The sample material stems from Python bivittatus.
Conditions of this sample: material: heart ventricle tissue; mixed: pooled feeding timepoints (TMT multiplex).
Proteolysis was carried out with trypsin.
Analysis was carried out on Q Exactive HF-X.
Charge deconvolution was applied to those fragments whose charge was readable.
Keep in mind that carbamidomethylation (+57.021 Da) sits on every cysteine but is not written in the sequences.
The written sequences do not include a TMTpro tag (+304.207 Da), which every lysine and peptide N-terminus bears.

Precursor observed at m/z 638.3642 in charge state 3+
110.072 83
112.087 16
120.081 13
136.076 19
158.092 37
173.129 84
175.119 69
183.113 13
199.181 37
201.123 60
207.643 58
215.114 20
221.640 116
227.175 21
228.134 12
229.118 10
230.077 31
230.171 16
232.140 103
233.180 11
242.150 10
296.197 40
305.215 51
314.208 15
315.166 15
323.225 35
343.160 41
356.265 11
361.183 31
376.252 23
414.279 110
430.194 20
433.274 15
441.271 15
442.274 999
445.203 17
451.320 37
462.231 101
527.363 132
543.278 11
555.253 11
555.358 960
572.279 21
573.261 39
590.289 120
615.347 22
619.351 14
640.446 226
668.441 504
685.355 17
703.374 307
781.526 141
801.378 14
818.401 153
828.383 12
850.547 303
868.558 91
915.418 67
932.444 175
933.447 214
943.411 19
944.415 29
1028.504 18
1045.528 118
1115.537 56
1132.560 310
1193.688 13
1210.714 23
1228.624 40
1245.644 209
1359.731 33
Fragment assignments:
ion	m/z
y_1	175.119
y_2	232.140
y_3	361.183
y_4	462.231
y_5	590.289
y_6	703.374
y_7	818.401
y_8	932.444
y_9	1045.528
y_10	1132.560
y_11	1245.644
b_1	442.274
b_1++	221.640
b_2	555.358
b_3	668.441
b_4	781.526
b_5	868.558
b_8	1210.714
y_1-NH3	158.092
y_2-NH3	215.114
y_4-NH3	445.203
y_5-H2O	572.279
y_5-NH3	573.261
y_7-NH3	801.378
y_8-NH3	915.418
y_9-NH3	1028.504
y_10-NH3	1115.537
y_11-NH3	1228.624
b_5-H2O	850.547
b_8-NH3	1193.688
a_1	414.279
a_2	527.363
a_3	640.446
internal-LS-CO	173.129
internal-LS-H2O	183.113
internal-II-CO	199.181
internal-LS	201.123
internal-II	227.175
internal-IN	228.134
internal-DL	229.118
internal-ND	230.077
internal-LQ	242.150
internal-ILS-H2O	296.197
internal-ILS	314.208
internal-SIN	315.166
internal-IND	343.160
internal-SIND	430.194
imm. H	110.072
imm. R-NH3	112.087
cleaved tag	305.215
Shortlist:
1. HIILSINDLQTEGR, probability 99%
Modifications: only the fixed ones
Intensity explained: 91%
Protein's organism: Python bivittatus
Measured neutral mass: 1912.071 Da
Order taken from the database: none